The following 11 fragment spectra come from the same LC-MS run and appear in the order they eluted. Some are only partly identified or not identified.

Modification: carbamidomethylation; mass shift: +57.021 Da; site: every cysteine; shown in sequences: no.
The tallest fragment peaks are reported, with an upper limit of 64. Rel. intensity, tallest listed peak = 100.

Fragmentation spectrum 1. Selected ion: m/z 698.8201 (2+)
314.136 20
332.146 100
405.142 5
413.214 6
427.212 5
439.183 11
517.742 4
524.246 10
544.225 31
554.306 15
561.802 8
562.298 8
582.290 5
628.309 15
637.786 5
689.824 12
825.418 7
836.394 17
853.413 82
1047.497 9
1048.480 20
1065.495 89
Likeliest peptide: QVRDEPQPDPES (80%)
Observed mass: 1395.626 Da
Marked peaks: [(314.136, "y3-H2O"), (332.146, "y3"), (427.212, "b7++"), (439.183, "internal PDPE"), (524.246, "b9-H2O++"), (544.225, "y5"), (628.309, "b5"), (637.786, "b11-NH3++"), (825.418, "a7"), (836.394, "b7-NH3"), (853.413, "b7"), (1048.480, "b9-NH3"), (1065.495, "b9")]

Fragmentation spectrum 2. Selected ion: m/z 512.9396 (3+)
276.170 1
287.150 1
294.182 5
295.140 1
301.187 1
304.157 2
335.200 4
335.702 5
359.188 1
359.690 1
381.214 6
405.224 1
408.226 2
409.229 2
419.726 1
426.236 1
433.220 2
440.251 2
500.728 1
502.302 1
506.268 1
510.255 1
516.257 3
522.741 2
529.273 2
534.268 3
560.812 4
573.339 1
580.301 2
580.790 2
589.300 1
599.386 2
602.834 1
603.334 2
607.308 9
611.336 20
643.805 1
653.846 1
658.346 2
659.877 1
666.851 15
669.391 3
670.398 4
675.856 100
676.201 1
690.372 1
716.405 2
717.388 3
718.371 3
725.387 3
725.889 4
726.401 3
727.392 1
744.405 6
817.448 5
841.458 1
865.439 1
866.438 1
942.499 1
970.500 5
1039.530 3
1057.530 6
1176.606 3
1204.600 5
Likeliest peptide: SVETFRPLPESFK (99%)
Modified residues: none | Chemical formula: C71H109N17O21 | Theoretical neutral mass: 1535.7984 Da | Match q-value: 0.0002 | Species: Myxococcus xanthus | Observed mass: 1535.797 Da | Termini: one end was not made by the enzyme
Marked peaks: [(276.170, "y2-H2O"), (294.182, "y2"), (304.157, "y5++"), (381.214, "y3"), (405.224, "internal TFR"), (409.229, "y7++"), (510.255, "y4"), (534.268, "internal ETFR"), (560.812, "y9++"), (589.300, "y5-H2O"), (607.308, "y5"), (611.336, "y10++"), (666.851, "y11-H2O++"), (675.856, "y11++"), (725.387, "y12++"), (725.889, "y12++ isotope"), (817.448, "y7")]

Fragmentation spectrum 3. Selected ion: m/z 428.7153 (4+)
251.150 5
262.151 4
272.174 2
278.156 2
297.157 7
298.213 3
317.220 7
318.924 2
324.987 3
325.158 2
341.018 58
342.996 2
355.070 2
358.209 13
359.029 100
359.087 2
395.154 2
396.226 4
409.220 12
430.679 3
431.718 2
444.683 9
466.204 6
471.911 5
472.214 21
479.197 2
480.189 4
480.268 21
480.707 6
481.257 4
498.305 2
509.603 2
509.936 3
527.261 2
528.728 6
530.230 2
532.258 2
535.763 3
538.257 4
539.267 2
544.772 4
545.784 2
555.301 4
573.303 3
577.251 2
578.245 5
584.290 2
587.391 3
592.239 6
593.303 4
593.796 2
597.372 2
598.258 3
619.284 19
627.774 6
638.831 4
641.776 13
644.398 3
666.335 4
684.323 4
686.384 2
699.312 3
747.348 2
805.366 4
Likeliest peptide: unidentified
Observed mass: 1710.832 Da

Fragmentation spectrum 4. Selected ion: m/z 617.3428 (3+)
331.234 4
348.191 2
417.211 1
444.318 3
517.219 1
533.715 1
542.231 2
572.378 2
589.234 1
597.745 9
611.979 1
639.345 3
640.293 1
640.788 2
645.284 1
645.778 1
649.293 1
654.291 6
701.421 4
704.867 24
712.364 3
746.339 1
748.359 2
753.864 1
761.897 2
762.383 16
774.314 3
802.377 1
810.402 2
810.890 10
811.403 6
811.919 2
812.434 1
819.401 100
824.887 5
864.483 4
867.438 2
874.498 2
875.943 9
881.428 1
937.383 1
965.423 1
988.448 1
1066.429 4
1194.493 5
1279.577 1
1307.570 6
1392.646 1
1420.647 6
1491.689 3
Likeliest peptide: LYAIKGEVPEGEHVVPL (30%)
Observed mass: 1849.007 Da
Marked peaks: [(348.191, "b3"), (712.364, "b13++"), (761.897, "b14++"), (874.498, "b8")]

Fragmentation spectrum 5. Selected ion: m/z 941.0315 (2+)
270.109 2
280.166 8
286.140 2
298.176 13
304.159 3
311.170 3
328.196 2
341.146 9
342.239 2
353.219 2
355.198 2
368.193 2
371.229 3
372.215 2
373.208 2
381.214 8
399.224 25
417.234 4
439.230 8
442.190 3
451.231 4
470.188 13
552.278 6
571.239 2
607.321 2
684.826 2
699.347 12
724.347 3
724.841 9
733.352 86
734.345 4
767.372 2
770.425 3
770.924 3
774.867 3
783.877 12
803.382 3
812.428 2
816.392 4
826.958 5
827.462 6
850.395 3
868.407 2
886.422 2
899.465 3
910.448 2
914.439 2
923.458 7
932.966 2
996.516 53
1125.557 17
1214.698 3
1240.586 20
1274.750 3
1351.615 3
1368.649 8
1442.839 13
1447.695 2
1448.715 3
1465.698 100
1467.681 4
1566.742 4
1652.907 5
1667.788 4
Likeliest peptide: APAAQPAPGVRPEPTVLPL (25%)
Observed mass: 1880.048 Da
Marked peaks: [(311.170, "b4"), (342.239, "y3"), (439.230, "b5"), (607.321, "b7"), (770.425, "b16++"), (770.924, "b16++ isotope"), (826.958, "b17++"), (827.462, "b17++ isotope"), (1274.750, "y12"), (1442.839, "y14"), (1652.907, "b17")]

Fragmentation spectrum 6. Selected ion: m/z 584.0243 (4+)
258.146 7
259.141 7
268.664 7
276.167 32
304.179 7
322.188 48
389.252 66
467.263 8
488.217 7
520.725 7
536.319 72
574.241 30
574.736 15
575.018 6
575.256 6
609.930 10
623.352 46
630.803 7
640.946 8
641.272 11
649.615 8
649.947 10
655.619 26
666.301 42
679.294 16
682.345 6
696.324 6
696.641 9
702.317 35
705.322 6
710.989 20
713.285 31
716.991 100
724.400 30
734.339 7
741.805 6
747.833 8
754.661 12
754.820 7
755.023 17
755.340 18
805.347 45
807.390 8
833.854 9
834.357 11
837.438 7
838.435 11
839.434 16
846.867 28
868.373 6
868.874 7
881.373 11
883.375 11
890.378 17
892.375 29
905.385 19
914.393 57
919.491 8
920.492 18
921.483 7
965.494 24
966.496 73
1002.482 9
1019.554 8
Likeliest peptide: AILAHPEFIEGDYDTSFLTR with a calcium ion in place of two protons (+37.947 Da) (unlocalised) (90%)
Species: Myxococcus xanthus | Observed mass: 2332.068 Da
Marked peaks: [(259.141, "y2-NH3"), (268.664, "y4++"), (276.167, "y2"), (322.188, "internal LAH"), (389.252, "y3"), (536.319, "y4"), (623.352, "y5"), (655.619, "y16+++"), (666.301, "b12++"), (679.294, "y17+++"), (716.991, "y18+++"), (724.400, "y6"), (747.833, "b13++"), (805.347, "b14++"), (839.434, "y7"), (846.867, "b15-H2O++"), (890.378, "b16-H2O++"), (905.385, "y15-H2O++"), (914.393, "y15++"), (1002.482, "y8")]

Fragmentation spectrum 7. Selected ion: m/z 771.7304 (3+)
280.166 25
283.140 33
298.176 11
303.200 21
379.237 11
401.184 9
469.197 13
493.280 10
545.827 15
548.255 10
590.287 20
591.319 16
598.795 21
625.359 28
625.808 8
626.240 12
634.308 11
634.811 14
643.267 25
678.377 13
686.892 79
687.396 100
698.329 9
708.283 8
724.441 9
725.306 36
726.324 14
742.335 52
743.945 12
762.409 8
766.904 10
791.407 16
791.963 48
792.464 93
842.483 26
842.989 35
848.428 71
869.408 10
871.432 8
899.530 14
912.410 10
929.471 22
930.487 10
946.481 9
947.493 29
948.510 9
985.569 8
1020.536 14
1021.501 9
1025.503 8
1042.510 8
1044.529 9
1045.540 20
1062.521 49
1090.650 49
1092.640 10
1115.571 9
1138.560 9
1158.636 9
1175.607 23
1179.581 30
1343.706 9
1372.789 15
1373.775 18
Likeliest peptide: NDEGNLVPVTVIDVGTCQVVGK (90%)
Modified residues: only the fixed ones | Chemical formula: C98H165N27O35S | Theoretical neutral mass: 2312.1682 Da | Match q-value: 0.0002 | Species: Myxococcus xanthus | Observed mass: 2312.169 Da | Termini: one end was not made by the enzyme
Marked peaks: [(280.166, "internal PVT-H2O"), (298.176, "internal PVT"), (303.200, "y3"), (626.240, "b6-NH3"), (643.267, "b6"), (725.306, "b7-NH3"), (742.335, "b7"), (791.407, "y7"), (848.428, "y8"), (947.493, "y9"), (1021.501, "b10-H2O"), (1062.521, "y10"), (1175.607, "y11")]

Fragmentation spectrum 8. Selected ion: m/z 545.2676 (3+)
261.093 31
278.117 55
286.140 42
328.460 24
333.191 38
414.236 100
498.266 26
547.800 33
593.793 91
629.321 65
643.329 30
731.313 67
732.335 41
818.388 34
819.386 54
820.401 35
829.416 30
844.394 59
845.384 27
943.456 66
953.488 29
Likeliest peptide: NPDFQELVKDVAMQ (90%)
Modified residues: none | Chemical formula: C71H112N18O24S | Theoretical neutral mass: 1632.7818 Da | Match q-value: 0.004 | Species: Myxococcus xanthus | Observed mass: 1632.781 Da | Termini: one end was not made by the enzyme
Marked peaks: [(261.093, "y2-NH3"), (278.117, "y2"), (286.140, "internal DVA"), (414.236, "internal KDVA"), (593.793, "b10++"), (643.329, "b11++"), (731.313, "b6"), (844.394, "b7"), (943.456, "b8")]

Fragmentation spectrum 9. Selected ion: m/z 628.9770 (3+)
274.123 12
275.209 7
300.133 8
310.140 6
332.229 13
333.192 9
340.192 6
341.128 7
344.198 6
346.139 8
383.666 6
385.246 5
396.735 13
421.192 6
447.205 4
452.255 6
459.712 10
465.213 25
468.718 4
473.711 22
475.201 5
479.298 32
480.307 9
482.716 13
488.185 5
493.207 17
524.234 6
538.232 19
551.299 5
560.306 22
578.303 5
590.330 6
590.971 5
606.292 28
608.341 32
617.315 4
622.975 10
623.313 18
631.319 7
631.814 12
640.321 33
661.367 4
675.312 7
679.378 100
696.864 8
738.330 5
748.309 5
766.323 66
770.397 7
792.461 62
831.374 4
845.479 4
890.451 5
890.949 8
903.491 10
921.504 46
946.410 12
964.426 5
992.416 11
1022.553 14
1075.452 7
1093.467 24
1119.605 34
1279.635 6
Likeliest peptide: DFT(-h2o)FICPTEIAEFGKK (55%); alternatively D(-h2o)FTFICPTEIAEFGKK (30%)
Species: Myxococcus xanthus | Observed mass: 1883.909 Da
Marked peaks (first sequence): [(274.123, "internal IC"), (275.209, "y2"), (332.229, "y3"), (333.192, "internal FGK"), (340.192, "y6++"), (344.198, "internal T(-h2o)FI"), (346.139, "b3"), (396.735, "y7++"), (421.192, "internal FIC"), (452.255, "y8-H2O++"), (465.213, "a4"), (475.201, "b4-H2O"), (479.298, "y4"), (493.207, "b4"), (551.299, "y10-H2O++"), (560.306, "y10++"), (590.330, "y5-H2O"), (606.292, "b5"), (608.341, "y5"), (622.975, "precursor-H2O+++"), (623.313, "precursor-H2O+++ isotope"), (631.319, "y11-H2O++"), (631.814, "y11-NH3++"), (640.321, "y11++"), (661.367, "y6-H2O"), (679.378, "y6"), (696.864, "y12++"), (738.330, "a6"), (748.309, "b6-H2O"), (766.323, "b6"), (770.397, "y13++"), (792.461, "y7"), (903.491, "y8-H2O"), (921.504, "y8"), (946.410, "b8-H2O"), (964.426, "b8"), (1022.553, "y9"), (1075.452, "b9-H2O"), (1093.467, "b9"), (1119.605, "y10"), (1279.635, "y11")]

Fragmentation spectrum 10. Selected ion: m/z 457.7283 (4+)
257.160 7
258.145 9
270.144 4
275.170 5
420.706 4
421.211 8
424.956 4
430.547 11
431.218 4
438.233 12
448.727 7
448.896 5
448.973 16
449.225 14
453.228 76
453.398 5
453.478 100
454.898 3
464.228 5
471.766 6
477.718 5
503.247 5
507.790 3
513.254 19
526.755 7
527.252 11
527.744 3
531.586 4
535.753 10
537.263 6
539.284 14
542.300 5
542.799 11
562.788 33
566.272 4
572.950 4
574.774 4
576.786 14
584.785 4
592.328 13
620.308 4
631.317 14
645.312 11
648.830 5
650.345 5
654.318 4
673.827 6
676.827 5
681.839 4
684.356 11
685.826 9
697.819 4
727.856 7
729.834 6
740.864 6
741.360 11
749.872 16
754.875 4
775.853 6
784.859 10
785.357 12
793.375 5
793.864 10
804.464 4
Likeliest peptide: unknown
Observed mass: 1826.884 Da

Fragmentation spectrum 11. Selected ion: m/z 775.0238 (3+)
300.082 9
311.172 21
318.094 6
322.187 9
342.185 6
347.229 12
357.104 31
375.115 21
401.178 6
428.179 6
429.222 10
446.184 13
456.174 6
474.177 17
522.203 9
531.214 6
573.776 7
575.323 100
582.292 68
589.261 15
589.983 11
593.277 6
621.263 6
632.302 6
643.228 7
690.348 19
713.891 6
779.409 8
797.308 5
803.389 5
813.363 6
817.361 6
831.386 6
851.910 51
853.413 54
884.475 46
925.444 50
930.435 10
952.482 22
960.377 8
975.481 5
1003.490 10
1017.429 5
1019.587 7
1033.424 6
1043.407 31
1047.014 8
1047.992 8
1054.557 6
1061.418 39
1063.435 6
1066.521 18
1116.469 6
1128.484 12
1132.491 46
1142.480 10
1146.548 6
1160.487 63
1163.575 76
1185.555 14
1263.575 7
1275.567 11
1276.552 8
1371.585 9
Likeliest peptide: not identified
Observed mass: 2322.050 Da

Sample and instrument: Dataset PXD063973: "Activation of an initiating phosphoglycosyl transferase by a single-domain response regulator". Organism(s): Myxococcus xanthus DK 1622. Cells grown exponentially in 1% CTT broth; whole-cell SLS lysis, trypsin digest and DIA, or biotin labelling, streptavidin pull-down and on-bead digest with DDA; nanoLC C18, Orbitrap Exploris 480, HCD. Sample conditions: strain: DK1622 background; material: cells. The enzyme used for digestion was trypsin. Run on Orbitrap Exploris 480, fragmented with HCD.